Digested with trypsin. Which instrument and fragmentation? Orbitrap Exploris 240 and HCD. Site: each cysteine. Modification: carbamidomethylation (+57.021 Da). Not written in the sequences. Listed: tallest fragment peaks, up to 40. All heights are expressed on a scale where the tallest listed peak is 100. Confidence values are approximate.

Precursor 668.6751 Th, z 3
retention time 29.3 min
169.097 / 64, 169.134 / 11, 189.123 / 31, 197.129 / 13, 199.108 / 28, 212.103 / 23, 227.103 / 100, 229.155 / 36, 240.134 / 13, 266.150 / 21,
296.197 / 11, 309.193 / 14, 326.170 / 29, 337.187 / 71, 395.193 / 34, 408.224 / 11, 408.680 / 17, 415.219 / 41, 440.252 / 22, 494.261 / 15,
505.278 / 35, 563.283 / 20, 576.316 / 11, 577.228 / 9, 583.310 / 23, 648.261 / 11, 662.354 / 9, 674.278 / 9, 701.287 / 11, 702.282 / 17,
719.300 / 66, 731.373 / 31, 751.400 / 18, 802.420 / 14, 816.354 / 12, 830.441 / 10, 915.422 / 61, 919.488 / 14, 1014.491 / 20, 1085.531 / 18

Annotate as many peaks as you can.
  189.123 y2
  415.219 y4
  583.310 y6
  751.400 y8
  919.488 y10
  577.228 b5
  648.261 b6
  719.300 b7
  816.354 b8
  915.422 b9
  1014.491 b10
  1085.531 b11
  701.287 b7-H2O
  240.134 int(AAP)
  266.150 int(PAP)
  296.197 int(PVV)
  326.170 int(PEV)
  337.187 int(APAP)
  395.193 int(PAPE)
  494.261 int(PAPEV)
  505.278 int(PAPAPA)
  563.283 int(PAPAPE)

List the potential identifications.
FGQEDAAPVVAPAPAPAPEVA, 0.99

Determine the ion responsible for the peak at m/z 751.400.
You are looking at y8 at m/z 751.400, which corresponds to the last 8 residues (PAPAPEVA), charge 1+.